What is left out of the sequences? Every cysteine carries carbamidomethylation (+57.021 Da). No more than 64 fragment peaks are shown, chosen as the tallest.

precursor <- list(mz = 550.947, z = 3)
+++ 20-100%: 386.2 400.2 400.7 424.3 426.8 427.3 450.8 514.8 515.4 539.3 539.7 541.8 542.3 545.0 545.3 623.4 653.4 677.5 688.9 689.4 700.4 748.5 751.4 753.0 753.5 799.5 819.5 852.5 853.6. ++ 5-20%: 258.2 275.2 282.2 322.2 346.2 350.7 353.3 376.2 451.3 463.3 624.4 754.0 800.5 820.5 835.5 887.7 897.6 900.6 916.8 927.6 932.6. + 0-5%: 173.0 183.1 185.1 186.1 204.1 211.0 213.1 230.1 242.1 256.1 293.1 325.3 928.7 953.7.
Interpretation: GGGRAFPGVTQNYAQK
ID confidence: very strong, 99%
Calculated mass: 1649.8274 Da | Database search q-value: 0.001 | Taxon: Acidithiobacillus caldus | Observed mass: 1649.819 Da | Order taken from the database: G1-P7, N12-Y13
Fragment assignments: 275.2 -> y2+ | 346.2 -> y3+ | 623.4 -> y5+ | 751.4 -> y6+ | 852.5 -> y7+ | 426.8 -> y7++ | 322.2 -> b7++ | 700.4 -> b8+ | 350.7 -> b8++ | 799.5 -> b9+ | 400.2 -> b9++ | 900.6 -> b10+ | 450.8 -> b10++ | 514.8 -> b11++ | 688.9 -> b14++ | 753.0 -> b15++ | 258.2 -> y2-NH3+ | 835.5 -> y7-NH3+ | 653.4 -> b13++ or y12-H2O++ | 545.0 -> p-H2O+++ | 624.4 -> y5+ M+1 | 800.5 -> b9+ M+1 | 853.6 -> y7+ M+1

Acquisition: Organism(s): Acidithiobacillus caldus. Recorded for this sample: material: planktonic cells. Cleaved with trypsin. The instrument in this experiment was LTQ Orbitrap Elite. MS2 resolution: low (0.5 m/z tolerance).